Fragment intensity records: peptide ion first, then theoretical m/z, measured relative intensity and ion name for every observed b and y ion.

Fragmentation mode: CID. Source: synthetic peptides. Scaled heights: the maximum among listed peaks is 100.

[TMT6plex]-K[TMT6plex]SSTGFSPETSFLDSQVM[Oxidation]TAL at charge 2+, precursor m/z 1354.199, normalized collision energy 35
587.428 9 b1
674.460 3 b2
678.349 1 y6
740.906 4 b10²⁺
761.492 3 b3
765.381 2 y7
784.422 6 b11²⁺
857.956 9 b12²⁺
862.540 8 b4
914.498 9 b13²⁺
919.561 6 b5
972.012 100 b14²⁺
993.492 1 y9
1015.528 11 b15²⁺
1066.630 30 b6
1079.557 38 b16²⁺
1129.091 39 b17²⁺
1140.561 1 y10
1153.662 42 b7
1202.609 15 b18²⁺
1253.133 11 b19²⁺
1288.651 10 b20²⁺
1379.757 18 b9
1480.805 11 b10
1554.736 8 y14
1567.837 8 b11
1641.768 2 y15
1714.905 12 b12
1827.989 16 b13
1845.858 1 y17
1943.016 27 b14

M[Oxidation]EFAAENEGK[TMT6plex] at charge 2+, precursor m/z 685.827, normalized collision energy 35
277.085 11 b2
376.276 16 y1
403.216 1 y5²⁺
424.154 29 b3
433.297 56 y2
438.735 1 y6²⁺
474.253 2 y7²⁺
495.191 21 b4
547.788 17 y8²⁺
562.340 27 y3
566.228 23 b5
612.309 2 y9²⁺
676.383 100 y4
695.271 7 b6
805.425 52 y5
809.313 10 b7
876.462 53 y6
938.356 22 b8
947.500 37 y7
995.378 8 b9
1094.568 19 y8
1223.611 3 y9

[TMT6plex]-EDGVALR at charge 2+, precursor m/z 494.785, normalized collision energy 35
175.119 33 y1
258.169 2 y5²⁺
288.203 5 y2
359.240 16 y3
458.309 6 y4
474.240 92 b2
515.330 100 y5
531.261 7 b3
630.357 34 y6
701.367 50 b5
814.451 43 b6

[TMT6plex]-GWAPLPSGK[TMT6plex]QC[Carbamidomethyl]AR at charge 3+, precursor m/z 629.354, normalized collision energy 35
287.192 12 b1
406.187 3 y3
446.255 5 y5²⁺
473.271 27 b2
474.766 10 y6²⁺
518.282 3 y7²⁺
534.245 31 y4
544.308 80 b3
566.808 100 y8²⁺
641.361 14 b4
671.877 69 y10²⁺
676.908 22 b9²⁺
707.395 42 y11²⁺
740.937 20 b10²⁺
754.445 49 b5
800.435 15 y12²⁺
851.498 2 b6
856.471 41 b12²⁺
938.530 5 b7
948.525 3 y6
1035.557 2 y7
1132.609 14 y8
1245.693 2 y9
1342.746 8 y10

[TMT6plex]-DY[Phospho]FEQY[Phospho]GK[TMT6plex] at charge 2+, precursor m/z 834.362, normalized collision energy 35
345.197 87 b1
376.276 45 y1
402.696 1 y4²⁺
433.297 77 y2
588.227 77 b2
662.267 2 y7²⁺
676.327 63 y3
735.295 69 b3
804.385 19 y4
864.338 100 b4
933.428 6 y5
992.396 75 b5
1080.496 93 y6
1235.426 60 b6
1292.448 30 b7
1323.526 71 y7

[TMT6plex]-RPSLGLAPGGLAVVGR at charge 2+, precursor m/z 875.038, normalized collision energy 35
331.209 2 y3
386.271 21 b1
413.251 1 y9²⁺
430.277 2 y4
501.314 3 y5
511.321 1 b8²⁺
539.832 2 b9²⁺
568.343 12 b10²⁺
570.356 1 b3
614.398 1 y6
624.885 30 b11²⁺
660.404 65 b12²⁺
671.420 2 y7
682.406 1 y15²⁺
683.440 3 b4
709.938 37 b13²⁺
728.441 2 y8
740.462 3 b5
759.472 16 b14²⁺
787.983 13 b15²⁺
825.494 30 y9
853.546 10 b6
896.531 22 y10
924.583 21 b7
1009.615 5 y11
1021.636 1 b8
1066.637 13 y12
1078.657 2 b9
1135.678 3 b10
1179.721 6 y13
1248.763 3 b11
1266.753 3 y14
1319.800 6 b12
1363.806 100 y15
1418.868 6 b13
1517.937 2 b14
1574.958 11 b15

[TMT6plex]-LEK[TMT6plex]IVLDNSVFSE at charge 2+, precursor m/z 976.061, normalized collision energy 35
343.254 2 b1
382.161 1 y3
472.297 12 b2
577.899 14 b6²⁺
635.413 100 b7²⁺
682.304 1 y6
692.434 30 b8²⁺
735.950 98 b9²⁺
785.484 94 b10²⁺
829.555 8 b3
859.019 95 b11²⁺
902.535 43 b12²⁺
910.415 4 y8
942.639 13 b4
1041.707 21 b5
1122.568 2 y10
1154.791 15 b6
1269.818 16 b7
1383.861 3 b8
1470.893 3 b9
1479.826 3 y11
1569.962 5 b10
1608.868 2 y12

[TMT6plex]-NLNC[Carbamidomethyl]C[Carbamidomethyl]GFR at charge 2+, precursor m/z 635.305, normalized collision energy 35
270.123 2 y4²⁺
322.187 6 y2
344.213 100 b1
379.209 23 y3
407.160 2 y6²⁺
457.297 59 b2
463.702 5 y7²⁺
539.240 29 y4
571.340 77 b3
699.270 36 y5
731.371 48 b4
813.313 73 y6
891.401 49 b5
926.397 72 y7
948.423 91 b6
1095.491 67 b7

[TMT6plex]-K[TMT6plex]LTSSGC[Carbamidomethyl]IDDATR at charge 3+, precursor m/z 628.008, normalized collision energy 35
294.218 1 b1²⁺
347.204 30 y3
350.760 3 b2²⁺
401.284 11 b3²⁺
444.800 16 b4²⁺
462.231 31 y4
488.316 4 b5²⁺
516.826 5 b6²⁺
541.233 5 y10²⁺
577.258 7 y5
587.428 8 b1
591.756 27 y11²⁺
596.842 40 b7²⁺
653.384 5 b8²⁺
690.342 8 y6
700.512 3 b2
710.897 100 b9²⁺
768.411 83 b10²⁺
803.929 19 b11²⁺
854.453 22 b12²⁺
888.592 1 b4
907.394 4 y8
994.426 3 y9
1032.645 3 b6
1081.458 1 y10
1182.505 1 y11
1295.590 1 y12

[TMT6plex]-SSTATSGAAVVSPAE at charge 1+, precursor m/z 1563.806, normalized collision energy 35
505.282 2 b3
576.319 6 b4
677.367 9 b5
764.399 10 b6
821.420 17 b7
892.457 41 b8
963.494 73 b9
1062.563 92 b10
1160.579 1 y13
1161.631 100 b11
1248.663 72 b12
1345.716 1 b13
1416.753 13 b14